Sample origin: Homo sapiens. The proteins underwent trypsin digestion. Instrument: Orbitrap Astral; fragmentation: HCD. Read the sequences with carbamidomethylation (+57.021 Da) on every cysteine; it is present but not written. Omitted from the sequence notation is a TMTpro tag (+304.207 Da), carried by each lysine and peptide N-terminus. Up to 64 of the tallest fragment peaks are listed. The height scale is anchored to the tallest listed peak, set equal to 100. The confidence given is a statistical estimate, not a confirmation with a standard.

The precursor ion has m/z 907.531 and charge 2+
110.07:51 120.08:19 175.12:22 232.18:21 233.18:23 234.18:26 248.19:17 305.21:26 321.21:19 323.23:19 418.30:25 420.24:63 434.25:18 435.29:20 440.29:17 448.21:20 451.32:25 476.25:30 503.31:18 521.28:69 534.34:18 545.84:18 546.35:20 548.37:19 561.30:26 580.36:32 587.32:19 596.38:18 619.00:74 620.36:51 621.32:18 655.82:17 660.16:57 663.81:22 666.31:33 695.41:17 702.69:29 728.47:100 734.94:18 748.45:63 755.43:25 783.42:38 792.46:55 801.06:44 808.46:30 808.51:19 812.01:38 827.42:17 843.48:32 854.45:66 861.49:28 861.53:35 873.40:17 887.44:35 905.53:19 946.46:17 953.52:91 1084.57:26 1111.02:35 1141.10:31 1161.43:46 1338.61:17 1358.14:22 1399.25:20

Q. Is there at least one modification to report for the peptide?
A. Negative.

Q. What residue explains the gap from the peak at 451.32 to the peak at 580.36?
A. The match is glutamate (E): gap 129.04, residue mass 129.04.

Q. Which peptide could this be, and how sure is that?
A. DTVYAVIPAEK [confident]

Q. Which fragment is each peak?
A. {"whole tag": 305.21, "b(1)+": 420.24, "y(1)+": 451.32, "b(2)+": 521.28, "y(2)+": 580.36, "b(3)+": 620.36, "y(4)+": 748.45, "b(4)+": 783.42, "b(5)+": 854.45, "y(5)+": 861.53, "b(6)+": 953.52}